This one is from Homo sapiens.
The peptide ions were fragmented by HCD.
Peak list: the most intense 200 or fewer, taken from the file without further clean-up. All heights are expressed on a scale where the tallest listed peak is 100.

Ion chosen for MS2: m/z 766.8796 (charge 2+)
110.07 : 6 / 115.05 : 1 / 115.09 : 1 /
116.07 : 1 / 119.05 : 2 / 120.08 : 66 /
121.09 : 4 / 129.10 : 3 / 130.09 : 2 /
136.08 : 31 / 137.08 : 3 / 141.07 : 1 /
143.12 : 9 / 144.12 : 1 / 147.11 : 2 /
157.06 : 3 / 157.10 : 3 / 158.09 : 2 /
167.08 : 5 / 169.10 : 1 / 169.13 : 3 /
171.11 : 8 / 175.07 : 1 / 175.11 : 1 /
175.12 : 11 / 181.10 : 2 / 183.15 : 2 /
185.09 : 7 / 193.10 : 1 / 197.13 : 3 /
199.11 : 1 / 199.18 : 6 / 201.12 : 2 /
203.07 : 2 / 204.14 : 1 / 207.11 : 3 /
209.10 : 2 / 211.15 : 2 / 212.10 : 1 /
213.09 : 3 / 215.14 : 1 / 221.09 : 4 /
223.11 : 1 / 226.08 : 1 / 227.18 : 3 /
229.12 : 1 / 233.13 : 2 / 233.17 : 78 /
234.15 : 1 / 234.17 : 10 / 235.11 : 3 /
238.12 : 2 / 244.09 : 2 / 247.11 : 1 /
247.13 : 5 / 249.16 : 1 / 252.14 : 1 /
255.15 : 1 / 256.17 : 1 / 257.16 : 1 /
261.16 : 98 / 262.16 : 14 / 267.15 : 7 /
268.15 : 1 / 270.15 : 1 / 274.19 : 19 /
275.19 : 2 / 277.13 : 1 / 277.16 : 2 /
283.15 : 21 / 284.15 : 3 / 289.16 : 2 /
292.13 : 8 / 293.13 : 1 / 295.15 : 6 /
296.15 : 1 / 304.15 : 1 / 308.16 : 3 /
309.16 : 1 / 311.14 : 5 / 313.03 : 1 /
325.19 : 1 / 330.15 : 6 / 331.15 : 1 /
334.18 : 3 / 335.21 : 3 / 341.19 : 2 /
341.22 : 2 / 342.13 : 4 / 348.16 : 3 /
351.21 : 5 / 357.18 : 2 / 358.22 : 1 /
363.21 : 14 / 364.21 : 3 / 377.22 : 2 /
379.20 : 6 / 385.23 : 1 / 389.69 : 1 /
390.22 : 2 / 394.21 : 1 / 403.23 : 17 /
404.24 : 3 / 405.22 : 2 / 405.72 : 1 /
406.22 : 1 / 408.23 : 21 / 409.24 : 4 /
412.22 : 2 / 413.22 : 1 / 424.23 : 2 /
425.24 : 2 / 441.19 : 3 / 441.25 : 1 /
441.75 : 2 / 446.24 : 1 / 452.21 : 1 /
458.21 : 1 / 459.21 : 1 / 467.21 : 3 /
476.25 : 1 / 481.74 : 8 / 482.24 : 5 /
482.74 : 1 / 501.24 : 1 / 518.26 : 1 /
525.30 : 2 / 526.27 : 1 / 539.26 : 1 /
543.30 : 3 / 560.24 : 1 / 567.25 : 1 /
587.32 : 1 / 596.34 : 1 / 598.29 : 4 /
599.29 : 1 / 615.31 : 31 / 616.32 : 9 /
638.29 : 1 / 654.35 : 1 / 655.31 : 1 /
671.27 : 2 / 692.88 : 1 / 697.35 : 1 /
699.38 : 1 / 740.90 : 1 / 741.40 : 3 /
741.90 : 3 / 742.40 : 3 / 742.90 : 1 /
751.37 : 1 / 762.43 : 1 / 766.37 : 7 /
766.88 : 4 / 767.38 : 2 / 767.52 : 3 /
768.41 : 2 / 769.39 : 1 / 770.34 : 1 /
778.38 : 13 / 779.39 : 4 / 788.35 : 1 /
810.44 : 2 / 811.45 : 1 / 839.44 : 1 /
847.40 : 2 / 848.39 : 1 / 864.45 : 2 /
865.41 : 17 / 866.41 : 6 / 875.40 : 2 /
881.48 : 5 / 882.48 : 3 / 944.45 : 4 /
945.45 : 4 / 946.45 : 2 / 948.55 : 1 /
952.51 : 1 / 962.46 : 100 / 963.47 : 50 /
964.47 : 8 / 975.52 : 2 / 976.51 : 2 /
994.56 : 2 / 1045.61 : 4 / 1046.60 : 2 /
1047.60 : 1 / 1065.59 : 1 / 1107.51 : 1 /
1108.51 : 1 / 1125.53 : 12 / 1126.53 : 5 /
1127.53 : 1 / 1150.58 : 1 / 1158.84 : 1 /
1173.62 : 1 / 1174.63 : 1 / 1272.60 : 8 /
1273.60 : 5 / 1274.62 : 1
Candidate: LFFYPSYPDEVR (prob. 0.99)
PTMs: none | Molecular formula: C75H101N15O20 | Theoretical neutral mass: 1531.7347 Da | Observed mass: 1531.745 Da
Identified fragments: imm. F (120.08); imm. F M+1 (121.09); imm. Y (136.08); imm. Y M+1 (137.08); internal-PS-CO (157.10); y1-NH3+ (158.09); internal-PS-H2O (167.08); y1+ (175.12); internal-PS (185.09); internal-EV-CO (201.12); internal-PD (213.09); internal-EV (229.12); a2+ (233.17); a2+ M+1 (234.17); y2-NH3+ (257.16); b2+ (261.16); b2+ M+1 (262.16); internal-FF-CO (267.15); internal-FF-CO M+1 (268.15); y2+ (274.19); y2+ M+1 (275.19); internal-FY-CO (283.15); internal-FY-CO M+1 (284.15); internal-FF (295.15); internal-FF M+1 (296.15); internal-FY (311.14); internal-YPS-H2O (330.15); internal-YPS-H2O M+1 (331.15); internal-PDE (342.13); internal-YPS (348.16); y3-H2O+ (385.23); y6++ (389.69); b3-H2O+ (390.22); y3+ (403.23); y3+ M+1 (404.24); b3+ (408.23); b3+ M+1 (409.24); internal-FFY (458.21); y8++ (481.74); y8++ M+1 (482.24); y8++ M+2 (482.74); y4-NH3+ (501.24); y4+ (518.26); internal-PSYPD (560.24); y5-NH3+ (598.29); y5-NH3+ M+1 (599.29); y5+ (615.31); y5+ M+1 (616.32); parent++ (766.88); parent++ M+1 (767.38); y6+ (778.38); y6+ M+1 (779.39); y7-H2O+ (847.40); y7-NH3+ (848.39); y7+ (865.41); y7+ M+1 (866.41); y8-H2O+ (944.45); y8-H2O+ M+1 (945.45); y8-H2O+ M+2 (946.45); y8+ (962.46); y8+ M+1 (963.47); y8+ M+2 (964.47); y9-H2O+ (1107.51); y9-H2O+ M+1 (1108.51); y9+ (1125.53); y9+ M+1 (1126.53); y10+ (1272.60); y10+ M+1 (1273.60)